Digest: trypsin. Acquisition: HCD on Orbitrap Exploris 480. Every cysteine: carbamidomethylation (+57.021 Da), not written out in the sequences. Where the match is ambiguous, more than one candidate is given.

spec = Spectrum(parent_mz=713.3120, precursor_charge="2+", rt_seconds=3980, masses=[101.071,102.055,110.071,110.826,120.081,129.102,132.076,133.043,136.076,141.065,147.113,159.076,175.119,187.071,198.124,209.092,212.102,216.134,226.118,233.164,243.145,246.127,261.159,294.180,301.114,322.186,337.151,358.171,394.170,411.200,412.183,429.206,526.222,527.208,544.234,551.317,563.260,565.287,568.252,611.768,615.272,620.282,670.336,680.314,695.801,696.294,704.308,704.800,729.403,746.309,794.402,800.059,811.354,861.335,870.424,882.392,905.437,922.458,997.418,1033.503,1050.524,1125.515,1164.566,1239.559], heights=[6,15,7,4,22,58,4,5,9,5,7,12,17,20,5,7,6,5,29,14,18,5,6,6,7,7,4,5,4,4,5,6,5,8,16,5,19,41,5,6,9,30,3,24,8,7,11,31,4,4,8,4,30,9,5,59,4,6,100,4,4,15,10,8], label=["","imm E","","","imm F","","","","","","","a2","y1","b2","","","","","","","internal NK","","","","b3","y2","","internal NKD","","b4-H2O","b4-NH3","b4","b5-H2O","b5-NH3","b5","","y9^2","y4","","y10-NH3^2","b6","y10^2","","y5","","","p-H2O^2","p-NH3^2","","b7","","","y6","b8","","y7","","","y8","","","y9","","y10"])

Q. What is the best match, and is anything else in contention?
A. GENKDAMDGWFR
Conf.: 99%
Close rivals: none close

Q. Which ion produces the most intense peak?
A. It is y8 at m/z 997.418: the last 8 residues (DAMDGWFR), charge 1+.